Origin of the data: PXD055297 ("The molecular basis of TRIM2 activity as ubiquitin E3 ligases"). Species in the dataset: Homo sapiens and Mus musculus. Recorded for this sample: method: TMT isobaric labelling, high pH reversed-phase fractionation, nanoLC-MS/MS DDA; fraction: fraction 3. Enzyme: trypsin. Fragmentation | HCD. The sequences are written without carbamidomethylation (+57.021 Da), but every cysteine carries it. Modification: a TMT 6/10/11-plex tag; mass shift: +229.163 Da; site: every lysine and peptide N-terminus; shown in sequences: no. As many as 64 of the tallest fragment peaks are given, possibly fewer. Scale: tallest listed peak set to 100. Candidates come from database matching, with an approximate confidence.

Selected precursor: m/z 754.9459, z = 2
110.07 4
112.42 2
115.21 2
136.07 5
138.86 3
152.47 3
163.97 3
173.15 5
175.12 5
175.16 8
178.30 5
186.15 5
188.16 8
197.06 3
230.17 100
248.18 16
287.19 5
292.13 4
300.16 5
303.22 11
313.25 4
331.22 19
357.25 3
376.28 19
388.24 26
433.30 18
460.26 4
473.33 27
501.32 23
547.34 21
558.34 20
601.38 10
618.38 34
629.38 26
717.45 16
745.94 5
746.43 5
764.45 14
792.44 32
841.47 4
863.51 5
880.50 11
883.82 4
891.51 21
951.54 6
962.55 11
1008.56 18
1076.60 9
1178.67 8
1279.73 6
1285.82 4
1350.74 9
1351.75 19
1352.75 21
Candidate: TGIGAYVANGK
Est. probability: 99%
Theoretical neutral mass: 1507.8764 Da | Precursor mass error: +0.5 ppm | Matched intensity: 77% | Bonds covered: 10 of 10 | Observed mass: 1507.877 Da | Order not shown by the fragments: none
Ion assignments: 230.17 [tag ion]; 618.38 [y4]; 792.44 [b6]; 473.33 [a3]; 629.38 [b5]; 388.24 [b2]; 501.32 [b3]; 547.34 [y3]; 891.51 [b7]; 558.34 [b4]; 376.28 [y1]; 331.22 [b1]; 433.30 [y2]; 1008.56 [y8]; 717.45 [y5]; 764.45 [a6]; 962.55 [b8]; 303.22 [a1]; 880.50 [y6]; 601.38 [a5]; 1076.60 [b9]; 1178.67 [y10]; 951.54 [y7]; 746.43 [prec-NH3²⁺]; 136.07 [Imm-Y]; 745.94 [prec-H2O²⁺]; 863.51 [a7]; 292.13 [int GAY]